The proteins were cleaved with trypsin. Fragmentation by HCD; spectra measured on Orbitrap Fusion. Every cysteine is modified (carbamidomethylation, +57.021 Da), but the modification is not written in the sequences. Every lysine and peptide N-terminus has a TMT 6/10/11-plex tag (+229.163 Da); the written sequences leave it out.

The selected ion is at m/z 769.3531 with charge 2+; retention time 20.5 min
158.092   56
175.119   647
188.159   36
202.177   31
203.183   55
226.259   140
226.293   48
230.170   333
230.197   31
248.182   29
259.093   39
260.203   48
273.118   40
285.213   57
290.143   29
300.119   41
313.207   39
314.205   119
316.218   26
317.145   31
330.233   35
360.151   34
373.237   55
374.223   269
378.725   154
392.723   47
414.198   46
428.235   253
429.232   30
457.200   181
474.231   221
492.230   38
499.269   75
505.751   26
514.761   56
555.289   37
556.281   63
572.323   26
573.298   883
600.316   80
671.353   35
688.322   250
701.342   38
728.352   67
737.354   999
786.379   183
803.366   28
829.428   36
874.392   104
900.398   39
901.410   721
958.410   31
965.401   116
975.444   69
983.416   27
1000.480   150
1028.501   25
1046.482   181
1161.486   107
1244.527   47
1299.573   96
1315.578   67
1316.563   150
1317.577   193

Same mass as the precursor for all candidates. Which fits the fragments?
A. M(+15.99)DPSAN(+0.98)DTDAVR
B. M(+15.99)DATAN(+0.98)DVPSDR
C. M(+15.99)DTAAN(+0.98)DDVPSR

B: M(+15.99)DATAN(+0.98)DVPSDR.

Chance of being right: 0.98
Peak labels:
158.092  y1-NH3
175.119  y1
230.170  cleaved tag
273.118  y2-NH3
290.143  y2
300.119  internal PSD
360.151  y3-NH3
428.235  b2-CH4SO
457.200  y4-NH3
474.231  y4
492.230  b2
499.269  b3-CH4SO
555.289  y5-H2O
556.281  y5-NH3
573.298  y5
600.316  b4-CH4SO
671.353  b5-CH4SO
688.322  y6
737.354  precursor-CH4SO++
786.379  b6-CH4SO
803.366  y7
874.392  y8
901.410  b7-CH4SO
958.410  y9-NH3
965.401  b7
975.444  y9
1000.480  b8-CH4SO
1046.482  y10
1161.486  y11